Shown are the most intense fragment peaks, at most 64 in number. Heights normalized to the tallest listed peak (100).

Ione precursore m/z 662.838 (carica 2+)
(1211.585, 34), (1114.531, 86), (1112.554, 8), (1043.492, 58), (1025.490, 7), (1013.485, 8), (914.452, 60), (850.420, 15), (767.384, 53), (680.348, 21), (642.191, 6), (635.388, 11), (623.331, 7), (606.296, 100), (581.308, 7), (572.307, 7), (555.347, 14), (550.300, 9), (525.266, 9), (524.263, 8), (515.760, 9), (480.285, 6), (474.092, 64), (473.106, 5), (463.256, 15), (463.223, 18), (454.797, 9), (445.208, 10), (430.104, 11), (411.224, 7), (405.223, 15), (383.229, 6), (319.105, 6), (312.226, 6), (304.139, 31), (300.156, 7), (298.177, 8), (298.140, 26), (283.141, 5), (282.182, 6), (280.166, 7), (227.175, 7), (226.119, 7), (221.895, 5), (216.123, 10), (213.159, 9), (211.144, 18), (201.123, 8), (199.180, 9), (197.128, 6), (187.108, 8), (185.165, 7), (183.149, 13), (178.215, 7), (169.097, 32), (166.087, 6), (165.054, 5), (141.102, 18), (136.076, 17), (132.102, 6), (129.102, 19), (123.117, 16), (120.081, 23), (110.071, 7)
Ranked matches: {"IPAEFSGVWRY": "99%"}
Modifications: none
Intensity explained: 58%
Protein match: Chloride intracellular channel protein 2 (CLIC2, O15247)
Residues: 205-215
Measured neutral mass: 1323.661 Da
Order not fixed by the main ion series: W9-R10
Explained peaks: 524.26 is y3 | 623.33 is y4 | 680.35 is y5 | 767.38 is y6 | 914.45 is y7 | 1043.49 is y8 | 1114.53 is y9 | 1211.59 is y10 | 606.30 is y10(2+) | 211.14 is b2 | 282.18 is b3 | 411.22 is b4 | 572.31 is b10(2+) | 1025.49 is y8-H2O | 183.15 is a2 | 383.23 is a4 | 141.10 is int PA-CO | 169.10 is int PA | 298.14 is int PAE | 445.21 is int PAEF | 120.08 is F immonium | 136.08 is Y immonium

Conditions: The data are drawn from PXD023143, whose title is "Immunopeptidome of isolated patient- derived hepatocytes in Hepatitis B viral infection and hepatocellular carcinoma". Taxonomy: Homo sapiens. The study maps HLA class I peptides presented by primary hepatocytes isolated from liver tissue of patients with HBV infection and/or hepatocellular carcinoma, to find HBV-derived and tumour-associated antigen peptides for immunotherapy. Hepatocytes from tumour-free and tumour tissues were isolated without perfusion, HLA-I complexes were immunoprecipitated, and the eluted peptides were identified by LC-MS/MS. Recorded for this sample: extract: HLA-I bound peptides (immunoprecipitation). The peptides under study were measured in the absence of a protease digestion step. Acquisition: HCD on Orbitrap Fusion Lumos.